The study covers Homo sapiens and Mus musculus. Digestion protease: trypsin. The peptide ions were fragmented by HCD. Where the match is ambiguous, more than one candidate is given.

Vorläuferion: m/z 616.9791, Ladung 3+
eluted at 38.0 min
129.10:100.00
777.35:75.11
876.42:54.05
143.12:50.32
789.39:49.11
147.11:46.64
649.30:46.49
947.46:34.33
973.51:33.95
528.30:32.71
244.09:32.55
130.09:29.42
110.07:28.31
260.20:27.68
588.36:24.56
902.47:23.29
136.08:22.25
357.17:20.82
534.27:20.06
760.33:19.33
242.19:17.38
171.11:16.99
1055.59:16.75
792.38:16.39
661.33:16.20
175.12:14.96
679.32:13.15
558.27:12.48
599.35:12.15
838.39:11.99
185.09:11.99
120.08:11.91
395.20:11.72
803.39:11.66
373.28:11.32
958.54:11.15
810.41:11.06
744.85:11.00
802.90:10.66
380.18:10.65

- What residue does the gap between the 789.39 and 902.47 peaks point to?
  The gap comes to 113.08. The residue that fits is leucine or isoleucine (L/I), residue mass 113.08.

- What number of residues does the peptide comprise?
  It contains 15 residues.

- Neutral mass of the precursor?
  Computed: 1847.915 Da. Method: (m/z − 1.00728) × 3.

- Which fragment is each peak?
  y1 at 175.12 | y4 at 534.27 | y5 at 649.30 | y6 at 777.35 | y7 at 876.42 | y8 at 947.46 | b5 at 661.33 | b6 at 789.39 | b6^2 at 395.20 | b7 at 902.47 | b8 at 973.51 | y6-NH3 at 760.33 | y6-H2O^2 at 380.18 | AV-CO internal at 143.12 | AV internal at 171.11 | QD internal at 244.09 | F immonium at 120.08

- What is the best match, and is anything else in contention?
  KFQQEQLAVQDEMVR
Confidence: 0.99

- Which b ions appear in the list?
  b5, b6, b7 and b8.